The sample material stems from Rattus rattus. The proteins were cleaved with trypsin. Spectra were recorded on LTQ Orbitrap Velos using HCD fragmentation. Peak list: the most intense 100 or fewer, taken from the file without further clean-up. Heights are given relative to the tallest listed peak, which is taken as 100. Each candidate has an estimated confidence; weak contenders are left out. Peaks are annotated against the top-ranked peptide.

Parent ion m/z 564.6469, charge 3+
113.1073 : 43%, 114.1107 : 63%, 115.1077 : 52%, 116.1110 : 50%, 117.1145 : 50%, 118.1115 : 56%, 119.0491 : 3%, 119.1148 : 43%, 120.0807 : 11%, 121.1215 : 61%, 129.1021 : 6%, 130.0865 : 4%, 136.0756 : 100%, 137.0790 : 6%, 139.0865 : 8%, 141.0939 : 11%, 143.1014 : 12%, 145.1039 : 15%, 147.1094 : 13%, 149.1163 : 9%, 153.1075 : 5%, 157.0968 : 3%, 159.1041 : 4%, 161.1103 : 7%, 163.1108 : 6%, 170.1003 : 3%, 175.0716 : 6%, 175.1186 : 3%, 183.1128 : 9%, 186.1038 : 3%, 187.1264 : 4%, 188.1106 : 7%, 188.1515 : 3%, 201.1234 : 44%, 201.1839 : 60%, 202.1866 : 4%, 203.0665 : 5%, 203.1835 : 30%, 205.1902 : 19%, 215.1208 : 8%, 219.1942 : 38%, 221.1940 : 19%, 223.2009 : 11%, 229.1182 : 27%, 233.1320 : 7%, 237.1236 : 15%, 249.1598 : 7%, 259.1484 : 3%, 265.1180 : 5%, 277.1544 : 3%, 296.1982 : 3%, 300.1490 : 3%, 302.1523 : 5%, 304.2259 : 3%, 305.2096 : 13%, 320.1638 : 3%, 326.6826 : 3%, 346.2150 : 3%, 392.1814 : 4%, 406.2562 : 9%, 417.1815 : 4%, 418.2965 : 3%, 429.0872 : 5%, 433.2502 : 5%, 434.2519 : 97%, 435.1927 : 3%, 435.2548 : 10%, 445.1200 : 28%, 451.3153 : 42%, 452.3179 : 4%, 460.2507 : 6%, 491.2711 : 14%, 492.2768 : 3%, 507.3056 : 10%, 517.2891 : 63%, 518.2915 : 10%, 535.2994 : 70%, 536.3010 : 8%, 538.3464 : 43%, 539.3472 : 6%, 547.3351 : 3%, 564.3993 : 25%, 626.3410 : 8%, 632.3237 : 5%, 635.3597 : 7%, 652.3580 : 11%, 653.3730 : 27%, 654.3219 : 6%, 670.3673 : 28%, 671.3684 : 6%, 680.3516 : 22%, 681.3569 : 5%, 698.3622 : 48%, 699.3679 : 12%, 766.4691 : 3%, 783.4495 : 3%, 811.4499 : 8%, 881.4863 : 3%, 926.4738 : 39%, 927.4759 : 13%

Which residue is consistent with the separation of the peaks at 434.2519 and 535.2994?
A difference of 101.0475 is observed; it matches threonine (T), residue mass 101.0477.

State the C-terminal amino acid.
Lysine, i.e. K.

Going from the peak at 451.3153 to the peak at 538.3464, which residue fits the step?
The match is serine (S): gap 87.0311, residue mass 87.0320.

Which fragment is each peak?
| m/z | ion |
|---|---|
| 451.32 | y1 |
| 538.35 | y2 |
| 653.37 | y3 |
| 881.49 | y5 |
| 434.25 | b1 |
| 535.30 | b2 |
| 698.36 | b3 |
| 811.45 | b4 |
| 926.47 | b5 |
| 635.36 | y3-H2O |
| 517.29 | b2-H2O |
| 680.35 | b3-H2O |
| 406.26 | a1 |
| 507.31 | a2 |
| 670.37 | a3 |
| 783.45 | a4 |
| 175.07 | internal DS-CO |
| 201.12 | internal LD-CO |
| 203.07 | internal DS |
| 229.12 | internal LD |
| 237.12 | internal TY-CO |
| 249.16 | internal YL-CO |
| 265.12 | internal TY |
| 277.15 | internal YL |
| 392.18 | internal YLD |
| 136.08 | imm(Y) |
| 305.21 | intact tag |
| 113.11 | reporter ion |
| 114.11 | reporter ion |
| 115.11 | reporter ion |
| 116.11 | reporter ion |
| 117.11 | reporter ion |
| 118.11 | reporter ion |
| 119.11 | reporter ion |
| 121.12 | reporter ion |
| 137.08 | imm(Y) isotope |
| 435.25 | b1 isotope |
| 452.32 | y1 isotope |
| 518.29 | b2-H2O isotope |
| 536.30 | b2 isotope |
| 539.35 | y2 isotope |
| 671.37 | a3 isotope |
| 681.36 | b3-H2O isotope |
| 699.37 | b3 isotope |
| 927.48 | b5 isotope |

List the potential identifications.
{"[+304.2054]-ETYLDLDSK[+304.2054]": "99%"}

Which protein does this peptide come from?
Structural maintenance of chromosomes protein 6 (Smc6, D4AB26, Rattus norvegicus), residues 906 to 914.

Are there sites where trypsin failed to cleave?
No.